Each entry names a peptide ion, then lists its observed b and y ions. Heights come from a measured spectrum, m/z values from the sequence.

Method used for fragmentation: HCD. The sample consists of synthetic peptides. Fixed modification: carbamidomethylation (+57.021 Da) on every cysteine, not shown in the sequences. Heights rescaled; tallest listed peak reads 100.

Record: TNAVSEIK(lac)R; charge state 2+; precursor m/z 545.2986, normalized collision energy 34
175.119 12 y1
216.098 49 b2
287.135 38 b3
352.701 1 y5²⁺
375.235 5 y2
386.203 1 b4
402.235 1 y6²⁺
473.235 1 b5
488.319 11 y3
602.278 1 b6
617.362 11 y4
704.394 100 y5
715.362 1 b7
803.462 41 y6
874.499 44 y7
988.542 2 y8

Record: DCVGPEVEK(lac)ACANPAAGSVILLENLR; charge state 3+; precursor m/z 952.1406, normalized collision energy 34
175.119 17 y1
288.203 8 y2
402.246 26 y3
432.155 14 b4
531.289 37 y4
644.373 49 y5
676.898 7 y13²⁺
757.457 59 y6
870.541 100 y7
969.609 31 y8
1056.641 25 y9
1113.663 100 y10
1157.514 1 b10
1184.700 82 y11
1255.737 20 y12
1352.790 81 y13
1466.833 10 y14
1502.625 5 b13
1537.870 4 y15

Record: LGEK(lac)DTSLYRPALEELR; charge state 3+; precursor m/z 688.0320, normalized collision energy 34
171.113 15 b2
175.119 13 y1
288.203 27 y2
300.155 4 b3
414.235 1 y7²⁺
417.246 6 y3
492.285 4 y8²⁺
500.271 3 b4
540.266 1 b9²⁺
546.288 2 y4
573.817 11 y9²⁺
615.298 2 b5
618.317 1 b10²⁺
630.359 10 y10²⁺
659.372 2 y5
673.875 24 y11²⁺
724.399 65 y12²⁺
730.409 2 y6
781.912 88 y13²⁺
827.462 22 y7
881.970 60 y14²⁺
887.947 1 b15²⁺
944.489 1 b16²⁺
946.492 27 y15²⁺
975.002 100 y16²⁺
1235.627 1 b10
1774.886 1 b15

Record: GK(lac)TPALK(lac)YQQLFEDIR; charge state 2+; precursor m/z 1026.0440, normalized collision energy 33
175.119 43 y1
258.145 50 b2
288.203 100 y2
359.193 40 b3
403.230 10 y3
456.245 7 b4
532.273 9 y4
679.341 21 y5
792.425 19 y6
840.483 5 b7
846.951 17 y13²⁺
920.484 25 y7
1048.542 43 y8
1211.605 94 y9
1411.722 67 y10
1524.806 32 y11
1595.843 14 y12
1692.896 64 y13
1793.943 8 y14

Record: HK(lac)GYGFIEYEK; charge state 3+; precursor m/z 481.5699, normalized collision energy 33
147.113 48 y1
169.595 2 b2²⁺
276.155 32 y2
279.637 5 b4²⁺
308.148 6 b5²⁺
338.182 63 b2
341.176 3 y5²⁺
395.204 23 b3
439.219 63 y3
558.267 20 b4
568.261 92 y4
615.289 100 b5
681.345 55 y5
762.357 67 b6
828.414 8 y6
875.441 4 b7
885.435 3 y7

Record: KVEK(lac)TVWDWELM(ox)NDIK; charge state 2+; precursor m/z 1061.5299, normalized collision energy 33
147.113 55 y1
260.197 61 y2
357.213 53 b3
375.224 23 y3
489.267 53 y4
557.329 46 b4
636.302 28 y5
658.377 42 b5
749.386 42 y6
757.445 63 b6
878.429 22 y7
943.525 44 b7
1058.552 65 b8
1064.508 54 y8
1179.535 69 y9
1244.631 24 b9
1365.614 100 y10
1373.674 50 b10
1464.683 55 y11
1486.758 42 b11
1565.730 26 y12

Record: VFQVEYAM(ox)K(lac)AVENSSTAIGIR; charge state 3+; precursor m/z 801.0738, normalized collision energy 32
175.119 97 y1
247.144 11 b2
288.203 35 y2
345.224 38 y3
375.203 100 b3
458.309 30 y4
524.275 37 y10²⁺
529.346 20 y5
592.786 7 b9²⁺
603.314 17 b5
717.425 27 y7
804.457 46 y8
837.414 2 b7
886.414 4 b15²⁺
899.954 25 y16²⁺
918.500 45 y9
972.456 14 b17²⁺
984.450 27 b8
1047.543 73 y10
1057.509 3 b19²⁺
1217.648 64 y12
1255.603 15 b10
1417.765 17 y13
1927.943 5 y17

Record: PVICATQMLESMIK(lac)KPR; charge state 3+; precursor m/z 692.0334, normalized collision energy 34
175.119 22 y1
197.128 92 b2
272.172 57 y2
310.213 18 b3
357.237 7 y5²⁺
400.267 39 y3
466.273 8 y7²⁺
587.337 5 y9²⁺
600.383 63 y4
713.467 69 y5
767.410 8 y12²⁺
802.929 8 y13²⁺
844.507 29 y6
931.539 100 y7
1060.582 92 y8
1173.666 54 y9
1304.707 33 y10
1432.765 15 y11
1533.813 15 y12
1604.850 11 y13

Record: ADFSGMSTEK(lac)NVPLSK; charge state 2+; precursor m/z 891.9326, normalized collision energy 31
147.113 11 y1
187.071 3 b2
234.145 22 y2
334.140 9 b3
347.229 6 y3
421.172 7 b4
444.282 100 y4
478.193 8 b5
543.350 9 y5
657.393 8 y6
696.266 4 b7
797.313 1 b8
857.509 12 y7
986.552 6 y8
1087.599 9 y9
1126.472 1 b10
1174.631 23 y10
1305.672 2 y11
1339.583 2 b12
1362.693 6 y12
1449.725 2 y13
1596.794 1 y14